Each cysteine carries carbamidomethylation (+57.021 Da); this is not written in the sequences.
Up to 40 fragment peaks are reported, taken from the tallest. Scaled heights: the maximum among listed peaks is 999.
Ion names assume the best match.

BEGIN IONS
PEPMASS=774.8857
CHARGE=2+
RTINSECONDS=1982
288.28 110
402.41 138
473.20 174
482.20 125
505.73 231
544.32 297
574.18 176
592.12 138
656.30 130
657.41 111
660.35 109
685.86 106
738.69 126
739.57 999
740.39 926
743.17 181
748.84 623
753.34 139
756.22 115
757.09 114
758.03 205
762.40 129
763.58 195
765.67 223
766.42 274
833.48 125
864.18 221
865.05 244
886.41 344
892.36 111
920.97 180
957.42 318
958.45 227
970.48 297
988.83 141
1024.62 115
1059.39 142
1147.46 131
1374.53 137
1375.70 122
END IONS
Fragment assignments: 473.20 y4; 544.32 y5; 886.41 y8; 957.42 y9; 592.12 b5; 892.36 b8; 1147.46 b11; 1374.53 b13; 753.34 y7-H2O; 574.18 b5-H2O; 1059.39 b10-NH3; 765.67 parent-H2O 2+; 958.45 y9 isotope; 1375.70 b13 isotope
Best candidate: ESDFLADNLAANIR 99%
Calculated monoisotopic mass: 1547.7580 Da; Observed mass: 1547.757 Da; Residues the ladder does not order: E1-L5, D7-N8, N12-I13

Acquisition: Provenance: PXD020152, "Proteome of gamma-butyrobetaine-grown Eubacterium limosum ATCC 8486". Material from Eubacterium limosum was analysed. Digestion enzyme: trypsin. Source instrument: Orbitrap Fusion. Fragment m/z values are accurate only to about 0.5.